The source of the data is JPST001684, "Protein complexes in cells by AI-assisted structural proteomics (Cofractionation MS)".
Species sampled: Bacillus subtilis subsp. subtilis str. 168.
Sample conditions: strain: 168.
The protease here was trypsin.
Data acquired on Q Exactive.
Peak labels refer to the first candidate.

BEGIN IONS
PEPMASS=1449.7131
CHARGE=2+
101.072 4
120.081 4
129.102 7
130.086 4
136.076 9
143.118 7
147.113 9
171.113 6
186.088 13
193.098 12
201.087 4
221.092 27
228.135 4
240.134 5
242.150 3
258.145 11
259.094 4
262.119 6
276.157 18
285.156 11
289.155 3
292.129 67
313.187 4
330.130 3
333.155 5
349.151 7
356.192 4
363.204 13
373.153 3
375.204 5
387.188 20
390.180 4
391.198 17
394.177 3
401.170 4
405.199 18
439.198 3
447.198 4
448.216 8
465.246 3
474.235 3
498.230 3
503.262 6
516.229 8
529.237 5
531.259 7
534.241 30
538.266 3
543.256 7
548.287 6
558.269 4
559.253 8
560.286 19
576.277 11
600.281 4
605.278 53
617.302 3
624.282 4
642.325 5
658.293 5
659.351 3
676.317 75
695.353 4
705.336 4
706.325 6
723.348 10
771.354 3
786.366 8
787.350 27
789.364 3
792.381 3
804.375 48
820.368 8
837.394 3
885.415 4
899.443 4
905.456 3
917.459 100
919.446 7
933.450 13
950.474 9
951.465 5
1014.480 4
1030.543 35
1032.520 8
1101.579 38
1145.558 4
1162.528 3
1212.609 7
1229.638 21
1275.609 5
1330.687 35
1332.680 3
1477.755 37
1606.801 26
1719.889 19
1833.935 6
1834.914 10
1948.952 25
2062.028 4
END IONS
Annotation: 147.113 (y1), 276.157 (y2), 405.199 (y3), 534.241 (y4), 605.278 (y5), 676.317 (y6), 804.375 (y7), 917.459 (y8), 1030.543 (y9), 1101.579 (y10), 1229.638 (y11), 1330.687 (y12), 1477.755 (y13), 1606.801 (y14), 1719.889 (y15), 1834.914 (y16), 1948.952 (y17), 2062.028 (y18), 221.092 (b2), 292.129 (b3), 391.198 (b4), 448.216 (b5), 576.277 (b6), 723.348 (b7), 837.394 (b8), 950.474 (b9), 129.102 (y1-H2O), 130.086 (y1-NH3), 258.145 (y2-H2O), 387.188 (y3-H2O), 516.229 (y4-H2O), 786.366 (y7-H2O), 787.350 (y7-NH3), 899.443 (y8-H2O), 1212.609 (y11-NH3), 558.269 (b6-H2O), 559.253 (b6-NH3), 705.336 (b7-H2O), 706.325 (b7-NH3), 820.368 (b8-NH3), 933.450 (b9-NH3), 1162.528 (b11-NH3), 1275.609 (b12-NH3), 193.098 (a2), 363.204 (a4), 548.287 (a6), 695.353 (a7), 143.118 (AV-CO internal), 171.113 (AV internal), 186.088 (GQ internal), 201.087 (AE internal), 228.135 (NL internal), 242.150 (LQ internal), 259.094 (EE internal), 262.119 (FN internal), 285.156 (VGQ internal), 313.187 (QAI internal), 330.130 (AEE internal), 333.155 (GQF internal), 356.192 (AVGQ internal), 375.204 (FNL internal), 390.180 (QFN internal), 401.170 (AAEE internal), 447.198 (GQFN internal), 503.262 (QFNL internal), 101.072 (Imm-Q), 120.081 (Imm-F), 136.076 (Imm-Y)
ID: GYAVGQFNLNN(+0.98)LEFTQAILQAAEEEK
Probability correct: 55%
Next best: GYAVGQFNLN(+0.98)NLEFTQAILQAAEEEK - 45%